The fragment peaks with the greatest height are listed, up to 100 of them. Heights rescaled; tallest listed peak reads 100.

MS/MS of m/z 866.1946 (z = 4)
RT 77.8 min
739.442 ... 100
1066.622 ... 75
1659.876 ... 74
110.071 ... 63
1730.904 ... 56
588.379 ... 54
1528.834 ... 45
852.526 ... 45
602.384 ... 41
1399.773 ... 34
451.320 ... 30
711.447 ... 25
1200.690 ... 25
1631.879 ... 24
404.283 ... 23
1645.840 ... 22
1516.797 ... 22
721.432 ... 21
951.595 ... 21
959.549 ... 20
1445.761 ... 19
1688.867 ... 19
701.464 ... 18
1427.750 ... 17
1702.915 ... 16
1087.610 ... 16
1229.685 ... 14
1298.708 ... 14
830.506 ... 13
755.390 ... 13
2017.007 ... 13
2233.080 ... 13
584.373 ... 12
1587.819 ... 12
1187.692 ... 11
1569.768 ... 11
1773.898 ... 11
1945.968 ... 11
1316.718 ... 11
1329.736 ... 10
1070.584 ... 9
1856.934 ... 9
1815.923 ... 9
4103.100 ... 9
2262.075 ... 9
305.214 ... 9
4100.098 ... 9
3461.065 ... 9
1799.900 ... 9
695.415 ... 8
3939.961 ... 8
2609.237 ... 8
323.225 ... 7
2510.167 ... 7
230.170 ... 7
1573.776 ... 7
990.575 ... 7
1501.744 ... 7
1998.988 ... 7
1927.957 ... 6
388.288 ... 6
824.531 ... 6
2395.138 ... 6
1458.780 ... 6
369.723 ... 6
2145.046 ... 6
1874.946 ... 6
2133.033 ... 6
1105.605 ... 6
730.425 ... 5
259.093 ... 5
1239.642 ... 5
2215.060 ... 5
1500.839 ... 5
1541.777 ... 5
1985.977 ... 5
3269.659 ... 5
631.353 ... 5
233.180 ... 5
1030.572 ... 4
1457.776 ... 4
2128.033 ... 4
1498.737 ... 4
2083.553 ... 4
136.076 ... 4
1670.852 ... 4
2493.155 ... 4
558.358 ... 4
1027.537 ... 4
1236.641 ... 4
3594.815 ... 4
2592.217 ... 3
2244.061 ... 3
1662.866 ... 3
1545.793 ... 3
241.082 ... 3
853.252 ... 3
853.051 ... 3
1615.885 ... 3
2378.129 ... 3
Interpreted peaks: immonium H at 110.071, immonium Y at 136.076, internal EE-H2O at 241.082, internal EE at 259.093, whole tag at 305.214, b1 at 404.283, y1 at 451.320, b3-H2O at 584.373, y2 at 588.379, b3 at 602.384, y3 at 701.464, a4 at 711.447, b4-H2O at 721.432, b4 at 739.442, a5 at 824.531, y4 at 830.506, b5 at 852.526, b6 at 951.595, y5 at 959.549, b7 at 1066.622, y6-NH3 at 1070.584, y6 at 1087.610, y7 at 1200.690, b8 at 1229.685, b9-H2O at 1298.708, b9 at 1316.718, y8 at 1329.736, b10-H2O at 1427.750, b10 at 1445.761, y9 at 1458.780, b11 at 1516.797, y10 at 1587.819, b12 at 1645.840, y11-H2O at 1670.852, y11 at 1688.867, b13 at 1773.898, y12-NH3 at 1799.900, b14-H2O at 1856.934, b14 at 1874.946, y13-H2O at 1927.957, y13 at 1945.968, b15-H2O at 1985.977, y14-H2O at 1998.988, y14 at 2017.007, y15-H2O at 2128.033, b16 at 2133.033, y16-H2O at 2215.060, y16 at 2233.080, b17-H2O at 2244.061, b17 at 2262.075, y17-H2O at 2378.129, y18-H2O at 2493.155, y19-H2O at 2592.217
Candidate: (tmtpro)-VPTHIVDYSEAEQTEEELQEEIHK(tmtpro)
Confidence: 99%
Alternative assignments: nothing close
Modifications: a TMTpro tag on the N-terminus and a TMTpro tag on K24 | Molecular formula: C139[13C]14H239N33[15N]4O53 | Precursor mass error: -0.1 ppm | Bond coverage: 22 of 23 | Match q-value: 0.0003 | Species: Rattus norvegicus | Observed mass: 3460.749 Da

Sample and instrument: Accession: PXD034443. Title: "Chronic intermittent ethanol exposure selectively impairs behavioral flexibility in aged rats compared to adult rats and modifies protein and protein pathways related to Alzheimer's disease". Origin (species): Rattus norvegicus. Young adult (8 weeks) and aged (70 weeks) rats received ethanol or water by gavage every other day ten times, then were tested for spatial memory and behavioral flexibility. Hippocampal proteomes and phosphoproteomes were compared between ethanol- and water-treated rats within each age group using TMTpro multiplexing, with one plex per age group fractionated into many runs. Sample details: material: hippocampus; time: aged (70 weeks old at start); tmt mix: ethanol gavage and water gavage rats; fraction: 13. Enzyme used for proteolysis: trypsin. Mass spectrometer: Q Exactive HF.